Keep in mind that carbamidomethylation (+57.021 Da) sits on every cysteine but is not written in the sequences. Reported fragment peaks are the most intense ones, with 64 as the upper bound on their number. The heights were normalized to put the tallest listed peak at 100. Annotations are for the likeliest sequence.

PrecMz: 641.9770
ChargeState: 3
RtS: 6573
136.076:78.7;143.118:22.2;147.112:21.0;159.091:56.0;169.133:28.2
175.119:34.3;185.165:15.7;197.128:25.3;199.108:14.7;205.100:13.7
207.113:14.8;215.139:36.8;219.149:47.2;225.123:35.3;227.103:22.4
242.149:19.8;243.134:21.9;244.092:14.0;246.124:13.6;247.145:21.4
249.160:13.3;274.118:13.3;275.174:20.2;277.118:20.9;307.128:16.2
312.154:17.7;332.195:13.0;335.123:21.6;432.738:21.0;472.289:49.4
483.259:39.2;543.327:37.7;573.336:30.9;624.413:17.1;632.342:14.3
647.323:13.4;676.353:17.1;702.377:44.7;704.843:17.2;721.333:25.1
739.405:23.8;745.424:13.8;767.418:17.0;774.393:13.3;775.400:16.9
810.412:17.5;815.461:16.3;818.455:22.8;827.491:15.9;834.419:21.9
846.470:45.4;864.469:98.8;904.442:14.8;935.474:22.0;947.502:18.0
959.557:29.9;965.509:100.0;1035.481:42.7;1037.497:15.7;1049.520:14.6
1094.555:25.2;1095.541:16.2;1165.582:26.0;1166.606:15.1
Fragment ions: 175.119 [y1], 472.289 [y4], 573.336 [y5], 767.418 [y7], 864.469 [y8], 432.738 [y8++], 965.509 [y9], 483.259 [y9++], 1094.555 [y10], 1165.582 [y11], 647.323 [y12++], 704.843 [y13++], 243.134 [b2], 846.470 [y8-H2O], 947.502 [y9-H2O], 225.123 [b2-H2O], 312.154 [b3-H2O], 215.139 [a2], 199.108 [internal TP], 244.092 [internal DQ], 246.124 [internal SW-CO], 274.118 [internal SW], 159.091 [imm(W)]
Peptide: [Acetyl]-LSSWDQAETPGHTPSLR (confidence 0.99)
Formula: C83H126N24O29 | Calculated mass: 1922.9123 Da | Precursor mass error: -1.6 ppm | Matched intensity: 45% | Backbone bonds with an ion: 11 of 16 | Taxon: Homo sapiens | Observed mass: 1922.909 Da | Residues the ladder does not order: L1-S2, S3-W4, G11-H12, P14-L16

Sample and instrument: The biological source of the sample is Homo sapiens. Recorded for this sample: strain: OVISE; material: cultured cells; genotype: ARID1A mutant with tet-inducible wild-type ARID1A; treatment: vehicle (DMSO); time: 96 h; medium: RPMI 1640 with 10% fetal calf serum. Proteins were subjected to digestion with trypsin. Fragmentation by HCD.